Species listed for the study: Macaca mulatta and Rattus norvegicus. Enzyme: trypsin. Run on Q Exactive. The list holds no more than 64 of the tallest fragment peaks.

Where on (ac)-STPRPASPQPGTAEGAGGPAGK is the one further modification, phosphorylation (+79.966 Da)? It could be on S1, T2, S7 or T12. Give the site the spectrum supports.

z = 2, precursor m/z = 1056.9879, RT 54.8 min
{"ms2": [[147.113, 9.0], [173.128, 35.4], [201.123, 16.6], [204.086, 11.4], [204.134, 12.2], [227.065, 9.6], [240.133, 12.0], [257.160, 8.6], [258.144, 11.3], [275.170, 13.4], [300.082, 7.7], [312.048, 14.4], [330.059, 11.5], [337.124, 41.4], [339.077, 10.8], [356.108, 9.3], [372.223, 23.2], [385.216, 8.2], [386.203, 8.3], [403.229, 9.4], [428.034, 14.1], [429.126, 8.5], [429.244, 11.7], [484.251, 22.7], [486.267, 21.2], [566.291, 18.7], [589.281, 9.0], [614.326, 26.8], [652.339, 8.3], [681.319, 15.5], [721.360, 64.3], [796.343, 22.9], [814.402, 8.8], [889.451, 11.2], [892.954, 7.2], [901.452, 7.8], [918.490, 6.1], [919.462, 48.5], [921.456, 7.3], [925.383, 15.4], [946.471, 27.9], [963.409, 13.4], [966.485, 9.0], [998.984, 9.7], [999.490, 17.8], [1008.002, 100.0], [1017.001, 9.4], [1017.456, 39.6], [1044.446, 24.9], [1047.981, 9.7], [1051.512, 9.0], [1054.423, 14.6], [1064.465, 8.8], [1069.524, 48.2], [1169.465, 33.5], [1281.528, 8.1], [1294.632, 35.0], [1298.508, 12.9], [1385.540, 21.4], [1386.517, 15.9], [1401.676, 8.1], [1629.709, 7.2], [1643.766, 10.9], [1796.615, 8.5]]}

For b4 at 484.251, b6 at 652.339 and y18 at 1629.709, S7 gives a match and placement on T2 gives none. b9 at 1044.446, y13 at 1069.524 and y15 at 1294.632: consistent with S7, not with T12. The observation of b4 at 484.251, b6 at 652.339 and y18 at 1629.709 is consistent with S7 and inconsistent with S1. The site is S7: (ac)-STPRPAS(ph)PQPGTAEGAGGPAGK.

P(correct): 0.99
Peak annotations:
| m/z | ion |
|---|---|
| 147.113 | y1 +K |
| 204.134 | y2 +G |
| 275.170 | y3 +A |
| 372.223 | y4 +P |
| 429.244 | y5 +G |
| 486.267 | y6 +G |
| 614.326 | y8 +GA |
| 814.402 | y10 +AE |
| 1069.524 | y13 +PGT |
| 1294.632 | y15 +PQ |
| 1629.709 | y18 +PAS(ph) |
| 484.251 | b4 |
| 652.339 | b6 +PA |
| 1044.446 | b9 +S(ph)PQ |
| 257.160 | y3-H2O |
| 258.144 | y3-NH3 |
| 1051.512 | y13-H2O |
| 892.954 | y20-H3PO4^2+ |
| 721.360 | b7-H3PO4 |
| 946.471 | b9-H3PO4 |
| 1401.676 | b14-H3PO4 |
| 1643.766 | b18-H3PO4 |
| 1008.002 | precursor-H3PO4^2+ |
| 1047.981 | precursor-H2O^2+ |